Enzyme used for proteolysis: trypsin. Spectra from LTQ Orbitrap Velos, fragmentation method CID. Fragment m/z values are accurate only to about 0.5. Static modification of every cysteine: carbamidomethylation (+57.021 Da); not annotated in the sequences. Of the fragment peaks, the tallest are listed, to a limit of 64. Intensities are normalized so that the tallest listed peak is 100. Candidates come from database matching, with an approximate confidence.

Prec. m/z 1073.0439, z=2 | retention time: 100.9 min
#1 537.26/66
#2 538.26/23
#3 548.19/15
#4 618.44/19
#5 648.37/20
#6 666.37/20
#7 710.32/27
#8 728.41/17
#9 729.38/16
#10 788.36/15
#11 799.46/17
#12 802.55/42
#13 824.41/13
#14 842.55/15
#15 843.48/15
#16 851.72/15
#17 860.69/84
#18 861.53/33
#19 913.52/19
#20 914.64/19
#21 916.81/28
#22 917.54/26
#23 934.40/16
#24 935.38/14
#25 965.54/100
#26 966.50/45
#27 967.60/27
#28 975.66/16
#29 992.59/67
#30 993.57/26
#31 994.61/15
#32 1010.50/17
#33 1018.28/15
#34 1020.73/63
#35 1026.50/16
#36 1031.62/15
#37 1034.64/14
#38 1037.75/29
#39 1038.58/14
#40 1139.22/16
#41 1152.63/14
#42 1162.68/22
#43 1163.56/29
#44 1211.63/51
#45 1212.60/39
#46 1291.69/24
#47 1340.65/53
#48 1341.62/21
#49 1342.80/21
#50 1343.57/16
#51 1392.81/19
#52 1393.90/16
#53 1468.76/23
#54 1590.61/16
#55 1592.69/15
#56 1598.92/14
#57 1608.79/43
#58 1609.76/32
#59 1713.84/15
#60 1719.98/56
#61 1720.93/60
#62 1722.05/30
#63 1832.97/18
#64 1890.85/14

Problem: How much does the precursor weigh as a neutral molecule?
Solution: It comes to 2144.073 Da, via (m/z − 1.00728) × 2.

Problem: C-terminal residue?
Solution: Lysine, symbol K.

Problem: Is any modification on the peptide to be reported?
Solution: Yes. Modification(s): a heavy SILAC label on K12 and a heavy SILAC label on K18.

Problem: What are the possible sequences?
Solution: FGDLDEQEFVYK(+8.01)EPAITK(+8.01) - very strong

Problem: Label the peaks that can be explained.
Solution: 965.54 -> y8, 537.26 -> y5, 1340.65 -> y11, 1211.63 -> y10, 966.50 -> y8 isotope, 1608.79 -> b13, 802.55 -> y7, 1212.60 -> y10 isotope, 1609.76 -> b13 isotope, 1468.76 -> y12, 538.26 -> y5 isotope, 1341.62 -> y11 isotope, 648.37 -> y6-H2O, 666.37 -> y6, 913.52 -> y15 2+, 799.46 -> y13 2+, 1590.61 -> b13-H2O, 1343.57 -> b11, 934.40 -> b8, 548.19 -> b5, 788.36 -> b7-NH3

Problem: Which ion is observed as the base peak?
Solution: m/z 965.54: y8, the last 8 residues (YKEPAITK), charge 1+.